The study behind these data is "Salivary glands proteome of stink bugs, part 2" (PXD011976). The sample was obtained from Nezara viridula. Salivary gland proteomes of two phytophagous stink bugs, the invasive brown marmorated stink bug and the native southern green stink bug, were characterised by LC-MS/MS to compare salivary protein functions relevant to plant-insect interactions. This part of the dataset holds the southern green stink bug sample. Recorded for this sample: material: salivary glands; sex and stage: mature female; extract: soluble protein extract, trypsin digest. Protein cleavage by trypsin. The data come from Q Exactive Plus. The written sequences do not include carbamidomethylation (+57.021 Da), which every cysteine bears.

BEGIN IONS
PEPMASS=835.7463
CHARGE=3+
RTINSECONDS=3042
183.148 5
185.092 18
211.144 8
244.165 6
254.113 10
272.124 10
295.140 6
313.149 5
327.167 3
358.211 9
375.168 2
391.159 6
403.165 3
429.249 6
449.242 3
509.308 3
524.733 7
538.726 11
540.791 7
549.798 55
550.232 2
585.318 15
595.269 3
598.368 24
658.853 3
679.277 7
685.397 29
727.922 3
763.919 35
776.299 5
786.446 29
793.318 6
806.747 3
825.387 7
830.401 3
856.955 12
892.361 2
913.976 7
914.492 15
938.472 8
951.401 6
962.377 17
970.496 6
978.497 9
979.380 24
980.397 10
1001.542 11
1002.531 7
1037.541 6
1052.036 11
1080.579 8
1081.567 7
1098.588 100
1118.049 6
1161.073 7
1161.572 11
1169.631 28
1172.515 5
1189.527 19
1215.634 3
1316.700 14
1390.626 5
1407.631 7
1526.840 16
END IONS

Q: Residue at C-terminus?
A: That is lysine (K).

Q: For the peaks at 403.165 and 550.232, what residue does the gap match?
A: Observed difference: 147.067. Matching residue: phenylalanine (F). Residue mass: 147.068.

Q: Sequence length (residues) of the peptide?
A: Residue count: 22.

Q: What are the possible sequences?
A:
* SPSMFENWPLFAPSQTSPTRPK 0.99

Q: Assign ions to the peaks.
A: 1098.588 [y10]; 549.798 [y10++]; 763.919 [y14++]; 685.397 [y6]; 786.446 [y7]; 1169.631 [y11]; 598.368 [y5]; 1189.527 [b10]; 185.092 [b2]; 962.377 [b8-NH3]; 1526.840 [y14]; 914.492 [y8]; 585.318 [y11++]; 1316.700 [y12]; 856.955 [y15++]; 1161.572 [y20++ isotope]; 1001.542 [y9]; 1052.036 [y18++]; 254.113 [b3-H2O]; 272.124 [b3]; 978.497 [y17++]; 358.211 [internal-PLF]; 1080.579 [y10-H2O]; 211.144 [internal-PL]; 913.976 [y16++]; 1161.073 [y20++]; 540.791 [y10-H2O++]; 1081.567 [y10-NH3]; 679.277 [b6]; 1407.631 [b12]; 391.159 [internal-FEN]; 429.249 [internal-PLFA]; 295.140 [internal-PSQ-H2O]; 244.165 [y2]; 793.318 [b7]; 313.149 [internal-PSQ]; 776.299 [b7-NH3]; 183.148 [internal-PL-CO]; 1390.626 [b12-NH3]; 1172.515 [b10-NH3]; 658.853 [y12++]; 403.165 [b4]; 449.242 [y8-NH3++]; 550.232 [b5]; 375.168 [a4]

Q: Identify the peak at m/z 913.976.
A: mz=913.976; ion=y16++; description=the last 16 residues (NWPLFAPSQTSPTRPK), charge 2+